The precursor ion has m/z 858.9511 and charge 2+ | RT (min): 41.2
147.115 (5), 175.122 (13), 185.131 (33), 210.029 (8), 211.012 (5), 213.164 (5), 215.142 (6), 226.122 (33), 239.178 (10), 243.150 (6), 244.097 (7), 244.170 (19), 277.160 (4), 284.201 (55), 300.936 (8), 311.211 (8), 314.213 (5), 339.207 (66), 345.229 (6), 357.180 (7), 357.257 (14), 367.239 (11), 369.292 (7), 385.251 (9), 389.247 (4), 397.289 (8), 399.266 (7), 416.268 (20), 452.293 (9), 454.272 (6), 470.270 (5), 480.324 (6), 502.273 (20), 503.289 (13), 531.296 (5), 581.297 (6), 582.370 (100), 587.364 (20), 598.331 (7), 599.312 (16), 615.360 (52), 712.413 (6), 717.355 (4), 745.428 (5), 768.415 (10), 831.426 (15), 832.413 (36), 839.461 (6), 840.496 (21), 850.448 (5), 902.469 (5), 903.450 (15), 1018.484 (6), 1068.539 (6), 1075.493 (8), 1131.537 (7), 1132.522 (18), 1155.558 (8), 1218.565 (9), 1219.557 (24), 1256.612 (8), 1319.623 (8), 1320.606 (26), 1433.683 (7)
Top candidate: IAVLTSGGDAPGM(+15.99)N(+0.98)AAVR - moderate, 65% / IAVLTSGGDAP(+15.99)GMN(+0.98)AAVR - very weak, 30%
The doubt is over which residue is modified.
Measured neutral mass: 1715.888 Da
Fragment ions (best match): y1 = 175.122 | b2 = 185.131 | internal APG = 226.122 | internal GDA = 244.097 | b3 = 284.201 | internal VLT = 314.213 | y3 = 345.229 | internal N(+0.98)AAV = 357.180 | a4 = 369.292 | internal AVLT = 385.251 | b4 = 397.289 | y4 = 416.268 | b5-H2O = 480.324 | y5 = 531.296 | y15(2+) = 717.355 | y8-CH4SO = 768.415 | y8 = 832.413 | y9 = 903.450 | y10 = 1018.484 | y11 = 1075.493 | y12 = 1132.522 | y13-CH4SO = 1155.558 | y13 = 1219.557 | y14-CH4SO = 1256.612 | y14 = 1320.606 | y15 = 1433.683

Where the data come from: The sample: material: bacterial cells; medium: meat simulation medium; time: exponential growth phase. Proteolytic enzyme: trypsin. Acquired on Q Exactive HF-X with HCD.